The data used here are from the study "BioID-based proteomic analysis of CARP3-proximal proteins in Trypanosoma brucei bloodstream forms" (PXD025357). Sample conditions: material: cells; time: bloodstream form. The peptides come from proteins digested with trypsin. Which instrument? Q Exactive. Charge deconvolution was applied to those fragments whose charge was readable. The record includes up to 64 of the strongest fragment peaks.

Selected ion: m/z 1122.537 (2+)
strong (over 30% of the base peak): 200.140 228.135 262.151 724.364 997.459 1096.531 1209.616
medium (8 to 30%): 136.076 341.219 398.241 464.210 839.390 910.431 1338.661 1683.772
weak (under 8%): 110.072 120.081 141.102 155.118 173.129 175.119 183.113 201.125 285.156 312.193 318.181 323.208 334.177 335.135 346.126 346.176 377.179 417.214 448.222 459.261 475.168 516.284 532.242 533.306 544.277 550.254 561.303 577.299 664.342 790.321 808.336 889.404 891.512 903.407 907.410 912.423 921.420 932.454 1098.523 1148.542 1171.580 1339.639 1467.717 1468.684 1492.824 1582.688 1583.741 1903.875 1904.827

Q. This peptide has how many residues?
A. Its length is 20 residues.

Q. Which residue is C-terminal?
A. Arginine, symbol R.

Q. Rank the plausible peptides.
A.
- NILGYTDEELVSADFISDSR - 99%

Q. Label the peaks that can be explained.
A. 175.119: y1 +R, 262.151: y2 +S, 377.179: y3 +D, 464.210: y4 +S, 577.299: y5 +I, 724.364: y6 +F, 839.390: y7 +D, 910.431: y8 +A, 997.459: y9 +S, 1096.531: y10 +V, 1209.616: y11 +L, 1338.661: y12 +E, 1467.717: y13 +E, 1683.772: y15 +TD, 1903.875: y17 +GY, 228.135: b2 +NI, 341.219: b3 +L, 398.241: b4 +G, 561.303: b5 +Y, 1148.542: b10, 323.208: b3-H2O, 544.277: b5-NH3, 889.404: b8-NH3, 200.140: a2, 533.306: a5, 173.129: internal IS-CO, 183.113: internal IS-H2O, 201.125: internal IS, 334.177: internal LGY, 346.126: internal TDE, 475.168: internal TDEE, 120.081: imm(F), 136.076: imm(Y)

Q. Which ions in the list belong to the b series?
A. b2, b3, b4, b5 and b10.

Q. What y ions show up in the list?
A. y1, y2, y3, y4, y5, y6, y7, y8, y9, y10, y11, y12, y13, y15 and y17.

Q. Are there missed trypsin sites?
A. Zero.

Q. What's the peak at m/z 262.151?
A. The ion y2 accounts for m/z 262.151: the last 2 residues (SR), charge 1+.